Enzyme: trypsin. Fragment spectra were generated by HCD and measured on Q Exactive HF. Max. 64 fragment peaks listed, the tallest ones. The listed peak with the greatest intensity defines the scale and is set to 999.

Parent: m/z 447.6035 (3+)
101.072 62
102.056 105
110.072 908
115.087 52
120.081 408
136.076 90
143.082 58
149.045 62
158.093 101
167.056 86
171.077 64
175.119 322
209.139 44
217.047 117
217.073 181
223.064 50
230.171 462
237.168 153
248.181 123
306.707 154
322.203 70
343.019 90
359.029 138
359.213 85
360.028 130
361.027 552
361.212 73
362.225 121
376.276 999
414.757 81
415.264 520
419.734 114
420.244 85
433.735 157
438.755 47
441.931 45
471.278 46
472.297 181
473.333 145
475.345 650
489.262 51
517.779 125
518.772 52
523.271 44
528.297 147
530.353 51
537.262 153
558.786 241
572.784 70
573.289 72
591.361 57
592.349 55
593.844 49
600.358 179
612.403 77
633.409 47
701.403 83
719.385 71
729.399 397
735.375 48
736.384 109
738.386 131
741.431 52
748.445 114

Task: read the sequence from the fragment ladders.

With m/z 447.6035 and charge 3+, the precursor has a neutral mass of 1339.789 Da.

The y-ion series, read from the C-terminus, with a start of 19.018 (water plus a proton):
y1 376.276: +357.258 = K(+229.16)
y2 475.345: +99.069 = V
y3 612.403: +137.058 = H
End of the y ladder to MH+: 728.39 = residues not identified by this step

Here is the b series, read from the N-terminus and starting from a proton (1.007):
b1 359.213: +358.206 = E with the terminal +229.16
b2 472.297: +113.084 = L/I
b3 600.358: +128.061 = Q
b4 729.399: +129.041 = E
Last b ion to whole peptide (MH+, less water): 593.39 = residues not identified by this step

The matched sequence, [TMT6plex]-EIQEHVK[TMT6plex], has a theoretical mass of 1339.787 Da. Telling L from I takes more than these masses.

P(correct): 90%
Runners-up: [TMT6plex]-ELQEHVK[TMT6plex] [5%]
Ion assignments for the first candidate: 376.276: y1, 110.072: immonium H, 475.345: y2, 230.171: tag ion, 729.399: b4, 472.297: b2, 600.358: b3, 433.735: b5^2+, 306.707: y3^2+, 362.225: y4-18^2+, 102.056: immonium E, 359.213: b1, 701.403: a4, 612.403: y3, 101.072: immonium Q, 441.931: precursor-17^3+